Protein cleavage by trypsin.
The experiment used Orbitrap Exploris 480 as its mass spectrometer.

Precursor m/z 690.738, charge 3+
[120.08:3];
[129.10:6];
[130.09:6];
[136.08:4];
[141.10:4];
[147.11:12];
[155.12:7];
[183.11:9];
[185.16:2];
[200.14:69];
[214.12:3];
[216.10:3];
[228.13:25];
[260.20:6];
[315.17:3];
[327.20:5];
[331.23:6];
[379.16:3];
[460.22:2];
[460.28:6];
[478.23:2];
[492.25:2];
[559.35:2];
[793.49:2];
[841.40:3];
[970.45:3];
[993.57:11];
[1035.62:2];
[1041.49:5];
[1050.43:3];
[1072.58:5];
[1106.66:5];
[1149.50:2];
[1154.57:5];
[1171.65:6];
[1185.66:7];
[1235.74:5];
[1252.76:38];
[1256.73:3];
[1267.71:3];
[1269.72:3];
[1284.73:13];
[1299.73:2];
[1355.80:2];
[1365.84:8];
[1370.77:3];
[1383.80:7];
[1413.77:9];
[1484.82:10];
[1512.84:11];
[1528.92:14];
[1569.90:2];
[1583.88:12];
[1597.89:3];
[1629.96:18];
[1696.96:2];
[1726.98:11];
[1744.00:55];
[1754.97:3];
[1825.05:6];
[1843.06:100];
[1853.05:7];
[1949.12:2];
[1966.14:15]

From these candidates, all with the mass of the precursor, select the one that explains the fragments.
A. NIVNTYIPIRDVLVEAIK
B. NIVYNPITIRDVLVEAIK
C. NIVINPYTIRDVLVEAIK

Answer: A
Match counts for b and y ions: 13 for A, 11 for B and 11 for C.

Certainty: high, 99%
Matched peaks:
* 129.10 = y1-H2O
* 130.09 = y1-NH3
* 136.08 = Y immonium
* 147.11 = y1
* 200.14 = a2
* 214.12 = internal VN
* 216.10 = internal NT
* 228.13 = b2
* 260.20 = y2
* 315.17 = internal VNT
* 327.20 = b3
* 331.23 = y3
* 379.16 = internal NTY
* 460.28 = y4
* 478.23 = internal VNTY
* 492.25 = internal NTYI
* 559.35 = y5
* 1235.74 = y11-NH3
* 1252.76 = y11
* 1365.84 = y12
* 1528.92 = y13
* 1629.96 = y14
* 1726.98 = y15-NH3
* 1744.00 = y15
* 1825.05 = y16-H2O
* 1843.06 = y16
Probably co-isolated: QVIAELDFDFGK/2 at m/z 691.36, with y7 841.40, y8 970.45, y9 1041.49, y10 1154.57